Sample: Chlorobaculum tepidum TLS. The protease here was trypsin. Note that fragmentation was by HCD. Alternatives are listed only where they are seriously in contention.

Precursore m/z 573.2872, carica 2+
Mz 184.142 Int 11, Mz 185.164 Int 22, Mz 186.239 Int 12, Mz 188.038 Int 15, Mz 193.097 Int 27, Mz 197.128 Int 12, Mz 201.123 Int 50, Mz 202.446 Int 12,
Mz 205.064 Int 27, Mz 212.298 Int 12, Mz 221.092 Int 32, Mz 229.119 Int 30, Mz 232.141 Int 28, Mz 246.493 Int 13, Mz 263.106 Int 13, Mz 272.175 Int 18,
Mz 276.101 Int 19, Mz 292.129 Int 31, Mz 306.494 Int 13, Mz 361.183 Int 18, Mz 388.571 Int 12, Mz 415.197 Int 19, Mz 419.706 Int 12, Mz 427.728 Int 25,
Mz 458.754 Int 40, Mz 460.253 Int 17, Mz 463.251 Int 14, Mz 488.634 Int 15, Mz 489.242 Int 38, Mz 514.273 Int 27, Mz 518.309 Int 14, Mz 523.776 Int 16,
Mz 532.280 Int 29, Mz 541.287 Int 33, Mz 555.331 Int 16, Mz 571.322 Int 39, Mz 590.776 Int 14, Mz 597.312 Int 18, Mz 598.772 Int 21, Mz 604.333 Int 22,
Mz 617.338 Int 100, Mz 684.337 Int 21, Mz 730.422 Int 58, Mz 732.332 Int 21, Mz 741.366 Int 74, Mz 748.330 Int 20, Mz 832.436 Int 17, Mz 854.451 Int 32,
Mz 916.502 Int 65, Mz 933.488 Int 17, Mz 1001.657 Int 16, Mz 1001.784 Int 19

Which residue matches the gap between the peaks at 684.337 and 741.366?
Taking the difference yields 57.029, in agreement with glycine (G), residue mass 57.021.

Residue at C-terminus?
Residue: arginine (R).

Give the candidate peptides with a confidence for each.
GYALGSHGIDR, probability 99%

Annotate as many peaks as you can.
193.10,a2
221.09,b2
292.13,b3
427.73,y8^2
460.25,y4
463.25,y9^2
597.31,y5
684.34,y6
741.37,y7
854.45,y8